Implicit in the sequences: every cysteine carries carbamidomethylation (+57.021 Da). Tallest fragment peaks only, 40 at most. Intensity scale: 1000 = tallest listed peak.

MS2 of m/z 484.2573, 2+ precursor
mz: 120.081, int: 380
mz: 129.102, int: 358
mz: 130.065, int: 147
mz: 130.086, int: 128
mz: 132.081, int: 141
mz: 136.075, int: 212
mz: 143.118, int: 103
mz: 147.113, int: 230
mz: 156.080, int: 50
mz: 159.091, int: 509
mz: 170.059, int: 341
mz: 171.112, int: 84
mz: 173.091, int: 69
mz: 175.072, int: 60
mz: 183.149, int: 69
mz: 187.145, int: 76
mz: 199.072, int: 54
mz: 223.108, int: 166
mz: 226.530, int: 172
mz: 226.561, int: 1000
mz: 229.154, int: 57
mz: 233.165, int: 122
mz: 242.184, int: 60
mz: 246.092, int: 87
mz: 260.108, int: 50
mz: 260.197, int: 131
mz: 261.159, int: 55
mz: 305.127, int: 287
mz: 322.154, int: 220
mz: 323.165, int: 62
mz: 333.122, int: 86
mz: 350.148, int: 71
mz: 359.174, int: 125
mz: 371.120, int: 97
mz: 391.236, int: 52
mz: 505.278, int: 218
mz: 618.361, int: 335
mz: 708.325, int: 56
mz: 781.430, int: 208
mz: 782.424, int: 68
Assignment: WYIGGMLK
Estimated probability: 0.99
Mods: none
Chemical formula: C47H70N10O10S
Theoretical neutral mass: 966.4997 Da
Mass error: +0.3 ppm
Bond coverage: 6 of 7
Organism: Fervidobacterium pennivorans
Stretches of unproven order: none
Identified fragments: 147.11 (y1); 260.20 (y2); 391.24 (y3); 505.28 (y5); 618.36 (y6); 781.43 (y7); 350.15 (b2); 708.33 (b6); 129.10 (y1-H2O); 130.09 (y1-NH3); 242.18 (y2-H2O); 322.15 (a2); 246.09 (internal-GGM); 359.17 (internal-IGGM); 136.08 (imm(Y)); 159.09 (imm(W))

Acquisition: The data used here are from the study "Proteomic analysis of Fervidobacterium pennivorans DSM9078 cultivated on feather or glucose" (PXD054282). organism=Fervidobacterium pennivorans DSM 9078. Experimental condition: strain: DSM 9078; genome: CP003260. Peptides were produced with trypsin as the protease. Acquisition instrument: Orbitrap Exploris 480.